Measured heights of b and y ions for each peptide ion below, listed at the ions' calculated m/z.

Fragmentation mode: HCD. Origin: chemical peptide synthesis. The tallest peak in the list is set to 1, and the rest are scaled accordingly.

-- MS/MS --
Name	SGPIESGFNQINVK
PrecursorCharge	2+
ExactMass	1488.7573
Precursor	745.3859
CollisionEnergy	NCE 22
[147.113,0.130][y1] [242.114,0.130][b3] [246.181,0.090][y2] [355.198,0.220][b4] [360.224,0.260][y3]
[473.308,0.110][y4] [484.240,0.370][b5] [571.272,0.110][b6] [601.367,0.060][y5] [628.294,0.040][b7]
[673.359,1.000][y12^2] [701.870,0.090][y13^2] [715.410,0.150][y6] [775.362,0.060][b8] [862.478,0.110][y7]
[889.405,0.020][b9] [919.500,0.370][y8] [1006.532,0.850][y9] [1017.464,0.060][b10] [1130.548,0.110][b11]
[1135.574,0.600][y10] [1244.591,0.050][b12] [1248.658,0.080][y11] [1343.659,0.100][b13]

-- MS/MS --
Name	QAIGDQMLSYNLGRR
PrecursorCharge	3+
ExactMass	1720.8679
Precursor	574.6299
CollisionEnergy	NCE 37
[175.119,0.170][y1] [200.103,0.100][b2] [313.187,0.030][b3] [388.242,0.010][y3] [389.720,0.030][y6^2]
[433.236,0.120][y7^2] [489.778,0.150][y8^2] [501.326,0.010][y4] [555.298,0.170][y9^2] [615.369,0.030][y5]
[619.327,0.640][y10^2] [676.841,0.150][y11^2] [705.351,1.000][y12^2] [761.893,0.500][y13^2] [778.432,0.030][y6]
[797.412,0.110][y14^2] [865.464,0.080][y7] [978.548,0.030][y8]

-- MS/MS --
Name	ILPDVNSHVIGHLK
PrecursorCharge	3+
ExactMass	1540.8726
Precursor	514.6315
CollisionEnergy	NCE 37
[147.113,0.520][y1] [227.175,0.610][b2] [260.197,0.630][y2] [397.256,0.230][y3] [402.248,0.160][y7^2]
[445.764,0.140][y8^2] [454.277,0.830][y4] [502.785,0.270][y9^2] [552.320,0.470][y10^2] [567.361,1.000][y5]
[609.833,0.630][y11^2] [658.359,0.830][y12^2] [666.430,0.670][y6] [714.902,0.010][y13^2] [803.489,0.390][y7]
[876.457,0.020][b8] [890.521,0.410][y8] [975.526,0.020][b9] [1004.564,0.450][y9] [1103.632,0.150][y10]
[1218.659,0.140][y11]

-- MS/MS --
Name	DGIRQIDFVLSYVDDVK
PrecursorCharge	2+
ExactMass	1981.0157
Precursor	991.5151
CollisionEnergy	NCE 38
[147.113,0.520][y1] [246.181,0.570][y2] [286.140,0.050][b3] [361.208,0.150][y3] [442.241,0.180][b4]
[473.243,0.170][b8^2] [476.235,0.190][y4] [522.777,0.060][b9^2] [570.299,0.070][b5] [575.304,0.090][y5]
[579.319,0.030][b10^2] [622.835,0.030][b11^2] [683.383,0.360][b6] [738.367,0.050][y6] [798.410,1.000][b7]
[825.399,0.070][y7] [934.002,0.030][y16^2] [938.483,0.060][y8] [945.479,0.720][b8] [1044.547,0.560][b9]
[1157.631,0.190][b10] [1184.620,0.030][y10] [1244.663,0.210][b11] [1407.727,0.110][b12] [1506.795,0.090][b13]
[1621.822,0.260][b14] [1736.849,0.290][b15]